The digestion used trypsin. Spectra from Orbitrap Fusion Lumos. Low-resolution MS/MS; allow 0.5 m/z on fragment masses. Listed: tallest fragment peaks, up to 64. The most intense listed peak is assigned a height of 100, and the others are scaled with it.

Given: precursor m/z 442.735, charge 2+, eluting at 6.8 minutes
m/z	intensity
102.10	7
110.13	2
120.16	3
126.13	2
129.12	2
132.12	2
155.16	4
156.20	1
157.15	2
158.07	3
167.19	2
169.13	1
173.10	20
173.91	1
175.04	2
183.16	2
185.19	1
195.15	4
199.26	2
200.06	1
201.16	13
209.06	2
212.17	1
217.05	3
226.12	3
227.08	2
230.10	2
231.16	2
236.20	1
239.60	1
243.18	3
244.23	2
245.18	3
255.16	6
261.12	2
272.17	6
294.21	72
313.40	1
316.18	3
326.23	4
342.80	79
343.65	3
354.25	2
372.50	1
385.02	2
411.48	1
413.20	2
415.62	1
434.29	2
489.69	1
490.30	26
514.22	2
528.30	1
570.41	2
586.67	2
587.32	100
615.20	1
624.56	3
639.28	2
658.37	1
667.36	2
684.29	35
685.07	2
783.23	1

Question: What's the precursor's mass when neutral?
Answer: Applying (m/z − 1.00728) × 2 yields 883.455 Da.

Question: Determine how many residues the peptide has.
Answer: Residues: 8.

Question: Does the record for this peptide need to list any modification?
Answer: No modification to report.

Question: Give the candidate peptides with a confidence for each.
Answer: AEPPFAPR
Assignment confidence: 0.99
Runners-up: -

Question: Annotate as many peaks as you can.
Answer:
* 587.32 = y5
* 342.80 = y6 2+
* 294.21 = y5 2+
* 684.29 = y6
* 490.30 = y4
* 173.10 = a2
* 201.16 = b2
* 272.17 = y2
* 255.16 = y2-NH3
* 326.23 = y3-NH3
* 158.07 = y1-NH3
* 120.16 = imm. F
* 570.41 = y5-NH3